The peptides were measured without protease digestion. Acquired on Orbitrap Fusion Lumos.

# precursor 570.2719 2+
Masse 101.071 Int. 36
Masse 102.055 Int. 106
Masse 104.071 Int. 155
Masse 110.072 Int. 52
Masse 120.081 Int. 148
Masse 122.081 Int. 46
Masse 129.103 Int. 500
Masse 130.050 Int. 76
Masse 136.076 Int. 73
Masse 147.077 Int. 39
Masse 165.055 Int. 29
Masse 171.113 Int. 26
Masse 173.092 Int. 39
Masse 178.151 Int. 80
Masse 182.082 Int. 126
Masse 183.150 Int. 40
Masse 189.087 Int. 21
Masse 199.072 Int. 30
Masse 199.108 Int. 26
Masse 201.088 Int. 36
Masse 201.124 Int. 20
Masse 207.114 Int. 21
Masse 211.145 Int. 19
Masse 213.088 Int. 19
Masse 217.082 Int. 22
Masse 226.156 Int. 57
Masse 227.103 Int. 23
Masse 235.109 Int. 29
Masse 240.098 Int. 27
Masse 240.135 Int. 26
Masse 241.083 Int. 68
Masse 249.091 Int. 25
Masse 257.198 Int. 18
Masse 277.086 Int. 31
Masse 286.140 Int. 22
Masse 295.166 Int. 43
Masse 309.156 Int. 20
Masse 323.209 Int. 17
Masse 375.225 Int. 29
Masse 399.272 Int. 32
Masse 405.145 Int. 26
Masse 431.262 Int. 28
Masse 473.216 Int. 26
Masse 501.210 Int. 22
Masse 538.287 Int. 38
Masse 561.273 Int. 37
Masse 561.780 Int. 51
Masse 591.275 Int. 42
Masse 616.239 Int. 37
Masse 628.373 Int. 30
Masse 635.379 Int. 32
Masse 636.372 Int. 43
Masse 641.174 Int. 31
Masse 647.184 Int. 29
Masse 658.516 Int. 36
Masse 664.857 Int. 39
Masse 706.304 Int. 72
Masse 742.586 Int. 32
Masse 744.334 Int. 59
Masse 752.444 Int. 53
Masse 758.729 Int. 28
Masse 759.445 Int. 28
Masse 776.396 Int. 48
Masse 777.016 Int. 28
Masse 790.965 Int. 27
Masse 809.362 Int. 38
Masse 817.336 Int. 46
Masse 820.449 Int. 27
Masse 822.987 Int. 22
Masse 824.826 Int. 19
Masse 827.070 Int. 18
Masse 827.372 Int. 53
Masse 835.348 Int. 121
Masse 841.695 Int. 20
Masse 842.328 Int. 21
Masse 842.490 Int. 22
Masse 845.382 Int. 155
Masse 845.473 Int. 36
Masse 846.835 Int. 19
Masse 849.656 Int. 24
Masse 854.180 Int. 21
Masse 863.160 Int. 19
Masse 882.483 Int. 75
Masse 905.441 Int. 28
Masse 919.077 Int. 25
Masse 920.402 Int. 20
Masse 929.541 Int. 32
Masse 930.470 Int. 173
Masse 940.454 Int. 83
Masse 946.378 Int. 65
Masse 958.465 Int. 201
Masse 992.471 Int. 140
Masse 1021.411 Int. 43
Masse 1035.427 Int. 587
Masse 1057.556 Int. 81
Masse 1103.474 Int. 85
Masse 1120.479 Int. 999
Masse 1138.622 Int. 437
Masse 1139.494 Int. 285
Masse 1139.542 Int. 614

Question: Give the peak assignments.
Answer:
- 182.082: y1
- 295.166: y2
- 776.396: y6
- 905.441: y7
- 992.471: y8
- 235.109: b2
- 501.210: b4
- 616.239: b5
- 744.334: b6
- 845.382: b7
- 958.465: b8
- 827.372: b7-H2O
- 940.454: b8-H2O
- 207.114: a2
- 473.216: a4
- 930.470: a8
- 561.273: precursor-H2O++
- 1139.542: precursor
- 102.055: immonium E
- 110.072: immonium H
- 120.081: immonium F
- 136.076: immonium Y
- 561.780: precursor-H2O++ isotope

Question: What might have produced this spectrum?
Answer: FSEHDKTLY
Posterior probability: 99%

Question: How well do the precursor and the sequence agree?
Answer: Calculated m/z: 570.2720; error: -0.2 ppm.

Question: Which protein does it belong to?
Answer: Tight junction protein 1 (TJP1, Q07157), residues 1316 to 1324.